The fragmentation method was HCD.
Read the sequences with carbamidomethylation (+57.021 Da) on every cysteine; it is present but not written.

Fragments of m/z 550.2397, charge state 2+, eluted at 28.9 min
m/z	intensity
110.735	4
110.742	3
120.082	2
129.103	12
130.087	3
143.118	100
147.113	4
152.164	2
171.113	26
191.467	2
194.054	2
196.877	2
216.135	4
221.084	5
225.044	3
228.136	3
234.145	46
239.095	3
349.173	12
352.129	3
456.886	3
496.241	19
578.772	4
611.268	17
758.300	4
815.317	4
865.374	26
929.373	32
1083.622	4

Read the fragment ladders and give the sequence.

The neutral mass calculated from the precursor m/z 550.2397 and charge 2+ is 1098.465 Da.

y ladder (C-terminus first), start = water + proton (19.018):
y1 147.113: +128.095 = K
y2 234.145: +87.032 = S
y3 349.173: +115.028 = D
y4 496.241: +147.068 = F
y5 611.268: +115.027 = D
y6 758.300: +147.032 = M(+15.99)
y7 815.317: +57.017 = G
y(n) 929.373: +114.056 = possibly N, or G + G
MH+ - last y ion: 170.10 = a gap that may be A + V, or G + L/I (this step gives no order)

Stepping through the b ions from the N-terminus, beginning from a proton (1.007):
b2 171.113: +170.106 = a gap that may be A + V, or G + L/I (this step gives no order)
b3 228.136: +57.023 = G

b 228.136 plus y 815.317 differs from the neutral mass plus two protons by 57.03 = G

These steps get as far as {170.106}GGGM(+15.99)DFDSK, leaving the gaps open.

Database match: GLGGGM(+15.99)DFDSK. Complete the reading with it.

- GL: calculated 170.106, observed 170.106
Its calculated mass is 1098.465 Da, and the precursor gives 1098.465.

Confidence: very strong
Labelled peaks: 120.082 F immonium, 129.103 y1-H2O, 130.087 y1-NH3, 143.118 a2, 147.113 y1, 171.113 b2, 216.135 y2-H2O, 228.136 b3, 234.145 y2, 349.173 y3, 496.241 y4, 611.268 y5, 758.300 y6, 815.317 y7, 865.374 y9-CH4SO, 929.373 y9